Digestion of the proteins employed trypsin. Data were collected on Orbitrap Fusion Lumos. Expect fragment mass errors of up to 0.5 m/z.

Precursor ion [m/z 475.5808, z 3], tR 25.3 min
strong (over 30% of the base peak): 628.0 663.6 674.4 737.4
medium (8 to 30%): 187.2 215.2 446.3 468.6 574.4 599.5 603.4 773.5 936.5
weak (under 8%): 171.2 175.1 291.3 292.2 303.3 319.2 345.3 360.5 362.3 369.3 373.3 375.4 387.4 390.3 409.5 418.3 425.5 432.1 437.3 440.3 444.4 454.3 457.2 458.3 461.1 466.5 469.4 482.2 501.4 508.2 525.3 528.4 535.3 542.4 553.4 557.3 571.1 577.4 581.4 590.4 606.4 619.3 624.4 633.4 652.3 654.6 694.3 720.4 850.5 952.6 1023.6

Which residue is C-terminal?
Residue: arginine (R).

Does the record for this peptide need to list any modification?
None to report.

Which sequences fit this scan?
#1 VAGGGFYVAKGDGAR (very high, 99%)

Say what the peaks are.
  171.2 b2+
  175.1 y1+
  303.3 y3+
  387.4 y8++
  418.3 y4+
  468.6 y9++
  542.4 y10++
  599.5 y12++
  603.4 y6+
  628.0 y13++
  652.3 b7+
  663.6 y14++
  674.4 y7+
  773.5 y8+
  936.5 y9+

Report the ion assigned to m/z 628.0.
m/z 628.0 is y13++: the last 13 residues (GGGFYVAKGDGAR), charge 2+.

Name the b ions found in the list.
b2 and b7.